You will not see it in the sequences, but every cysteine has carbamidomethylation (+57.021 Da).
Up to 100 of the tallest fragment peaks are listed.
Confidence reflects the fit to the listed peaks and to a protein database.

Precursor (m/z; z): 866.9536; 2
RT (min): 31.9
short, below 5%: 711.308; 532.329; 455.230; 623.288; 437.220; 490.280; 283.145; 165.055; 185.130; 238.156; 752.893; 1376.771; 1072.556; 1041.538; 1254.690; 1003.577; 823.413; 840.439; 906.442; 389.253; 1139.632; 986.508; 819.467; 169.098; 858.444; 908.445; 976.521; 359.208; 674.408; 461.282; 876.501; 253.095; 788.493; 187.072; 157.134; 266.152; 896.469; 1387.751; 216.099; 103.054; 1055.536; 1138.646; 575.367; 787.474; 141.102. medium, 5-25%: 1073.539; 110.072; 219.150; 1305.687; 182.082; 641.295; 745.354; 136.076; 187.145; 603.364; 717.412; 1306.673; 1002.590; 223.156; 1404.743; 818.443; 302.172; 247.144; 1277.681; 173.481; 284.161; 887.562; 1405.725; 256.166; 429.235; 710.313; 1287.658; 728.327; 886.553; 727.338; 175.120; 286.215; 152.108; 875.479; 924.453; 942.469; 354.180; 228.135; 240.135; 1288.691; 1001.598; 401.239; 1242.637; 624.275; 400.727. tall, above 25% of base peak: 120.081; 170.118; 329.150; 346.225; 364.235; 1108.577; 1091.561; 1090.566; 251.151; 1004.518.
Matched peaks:
ion	m/z
Imm-H	110.07
Imm-F	120.08
Imm-Y	136.08
int. PA-CO	141.10
int. PA	169.10
y1	182.08
int. GE	187.07
int. NT	216.10
int. VF-CO	219.15
a2	223.16
int. PAA	240.14
int. VF	247.14
b2	251.15
int. SK[hydroxyisobutyryl]-H2O	284.16
int. SK[hydroxyisobutyryl]	302.17
y2	329.15
b3-H2O	346.23
int. PAAN	354.18
b7++	359.21
b3	364.24
b8-H2O++	400.73
int. SK[hydroxyisobutyryl]V	401.24
b9-H2O++	429.24
b4	461.28
b5	532.33
a6	575.37
b6	603.36
b7	717.41
b8	818.44
p-NH3++	858.44
b9	875.48
a10	976.52
b10-H2O	986.51
b10	1004.52
b11-H2O	1073.54
b11	1091.56
a12	1277.68
b12-H2O	1287.66
b12	1305.69
b13	1404.74
Proposed sequence: HLIPAANTGESK[hydroxyisobutyryl]VFY
Confidence: 0.90
Mass error: +5.5 ppm | Share of listed intensity explained: 56% | Cleavages seen: 13 of 14 | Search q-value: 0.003 | Source protein: 14-3-3 protein epsilon (Ywhae, P62259) | Protein positions: 107-121 | Precursor neutral mass: 1731.893 Da | Termini: one end was not made by the enzyme | Stretches of unproven order: H1-L2

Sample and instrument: Origin (species): Mus musculus. Protease: trypsin. Mass spectrometer: Q Exactive Plus. Fragmentation method: HCD.